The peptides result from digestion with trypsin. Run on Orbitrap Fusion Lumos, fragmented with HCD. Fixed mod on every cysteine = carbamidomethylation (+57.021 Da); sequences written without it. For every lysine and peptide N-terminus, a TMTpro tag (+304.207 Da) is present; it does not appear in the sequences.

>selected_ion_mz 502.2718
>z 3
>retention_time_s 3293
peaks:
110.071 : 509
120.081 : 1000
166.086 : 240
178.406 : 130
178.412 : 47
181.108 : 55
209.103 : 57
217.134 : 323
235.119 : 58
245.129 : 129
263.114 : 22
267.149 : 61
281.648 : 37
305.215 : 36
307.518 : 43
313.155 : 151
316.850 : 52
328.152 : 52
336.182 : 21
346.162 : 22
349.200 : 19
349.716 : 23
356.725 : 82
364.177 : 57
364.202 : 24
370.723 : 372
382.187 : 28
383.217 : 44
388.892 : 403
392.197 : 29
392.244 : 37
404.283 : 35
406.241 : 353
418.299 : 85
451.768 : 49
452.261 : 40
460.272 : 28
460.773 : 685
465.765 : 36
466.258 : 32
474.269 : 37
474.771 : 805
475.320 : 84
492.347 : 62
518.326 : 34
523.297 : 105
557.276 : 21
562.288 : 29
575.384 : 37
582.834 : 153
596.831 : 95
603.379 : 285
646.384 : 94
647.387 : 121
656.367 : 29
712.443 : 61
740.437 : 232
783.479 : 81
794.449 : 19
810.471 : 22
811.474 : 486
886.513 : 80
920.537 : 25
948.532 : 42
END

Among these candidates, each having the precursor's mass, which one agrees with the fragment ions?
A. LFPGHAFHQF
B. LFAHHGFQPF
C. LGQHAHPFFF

Option C: LGQHAHPFFF.

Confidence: 99%
Peaks accounted for: {"y1": 166.09, "y2": 313.16, "y4": 557.28, "b1": 418.30, "b2": 475.32, "b3": 603.38, "b4": 740.44, "b4(2+)": 370.72, "b5": 811.47, "b5(2+)": 406.24, "b6": 948.53, "b6(2+)": 474.77, "b7(2+)": 523.30, "b8(2+)": 596.83, "b5-NH3": 794.45, "b6-H2O(2+)": 465.77, "b6-NH3(2+)": 466.26, "a3": 575.38, "a4": 712.44, "a5": 783.48, "a6": 920.54, "internal-HA-CO": 181.11, "internal-HA": 209.10, "internal-PF-CO": 217.13, "internal-HP": 235.12, "internal-PF": 245.13, "internal-HAH": 346.16, "internal-HPF": 382.19, "internal-PFF": 392.20, "imm(H)": 110.07, "imm(F)": 120.08, "cleaved tag": 305.22}